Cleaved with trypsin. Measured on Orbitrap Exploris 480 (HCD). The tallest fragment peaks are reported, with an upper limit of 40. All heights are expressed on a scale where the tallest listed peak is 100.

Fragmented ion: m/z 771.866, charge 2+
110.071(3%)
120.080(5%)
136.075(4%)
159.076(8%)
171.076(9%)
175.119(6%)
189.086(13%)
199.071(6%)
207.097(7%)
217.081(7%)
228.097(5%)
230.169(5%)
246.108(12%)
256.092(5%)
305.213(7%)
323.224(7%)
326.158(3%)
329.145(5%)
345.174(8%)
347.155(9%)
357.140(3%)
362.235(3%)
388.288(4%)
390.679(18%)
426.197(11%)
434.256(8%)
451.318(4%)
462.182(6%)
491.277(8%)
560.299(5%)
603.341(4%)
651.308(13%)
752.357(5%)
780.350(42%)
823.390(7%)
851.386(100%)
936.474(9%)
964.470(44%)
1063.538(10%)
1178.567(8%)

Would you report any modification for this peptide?
Yes. Mods: a TMTpro tag on the N-terminus and carbamidomethylation on C3.

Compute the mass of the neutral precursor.
1541.717 Da. Working: subtract the proton mass 1.00728 from the m/z, then multiply by 2.

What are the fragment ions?
207.097 = y2, 434.256 = b1, 491.277 = b2, 651.308 = b3, 780.350 = b4, 851.386 = b5, 964.470 = b6, 1063.538 = b7, 1178.567 = b8, 189.086 = y2-18, 246.108 = y3-18, 347.155 = y4-18, 462.182 = y5-18, 752.357 = a4, 823.390 = a5, 936.474 = a6, 159.076 = TG internal, 199.071 = DT-18 internal, 217.081 = DT internal, 305.213 = cleaved tag

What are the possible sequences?
1) [TMTpro]-EGC[Carbamidomethyl]EAIVDTGTS	secure, 99%